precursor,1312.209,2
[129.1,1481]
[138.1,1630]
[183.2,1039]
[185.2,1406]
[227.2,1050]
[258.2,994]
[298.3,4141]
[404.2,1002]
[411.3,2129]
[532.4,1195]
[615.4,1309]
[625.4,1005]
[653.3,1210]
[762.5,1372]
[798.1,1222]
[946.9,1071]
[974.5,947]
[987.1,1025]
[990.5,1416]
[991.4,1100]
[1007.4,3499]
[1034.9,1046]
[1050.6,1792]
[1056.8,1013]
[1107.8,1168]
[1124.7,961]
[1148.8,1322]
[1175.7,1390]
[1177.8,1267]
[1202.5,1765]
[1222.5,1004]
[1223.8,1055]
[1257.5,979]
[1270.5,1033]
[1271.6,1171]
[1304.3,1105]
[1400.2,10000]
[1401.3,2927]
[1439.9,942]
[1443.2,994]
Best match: AILLLSPQGAHSFINEAVETNLASK
Est. probability: 90%
Elemental formula: C117H191N31O37
Intensity explained: 31%
Organism: Mus musculus
Observed mass: 2622.403 Da
Stretches of unproven order: A1-I2, P7-I14, N15-V18, E19-T20, N21-K25
Assigned peaks:
129.1,y1-H2O
185.2,b2
298.3,b3
411.3,b4
532.4,y5
615.4,y6-H2O
762.5,y7
1007.4,y19 2+
1050.6,y20 2+
1175.7,y11

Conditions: The sample derives from Mus musculus. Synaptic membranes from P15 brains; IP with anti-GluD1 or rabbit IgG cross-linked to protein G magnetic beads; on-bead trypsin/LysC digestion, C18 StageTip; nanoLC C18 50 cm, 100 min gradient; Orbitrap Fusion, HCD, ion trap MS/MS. The proteins had been digested by trypsin. Spectra were acquired by HCD fragmentation; the instrument was Orbitrap Fusion Lumos. MS2 resolution: low (0.5 m/z tolerance).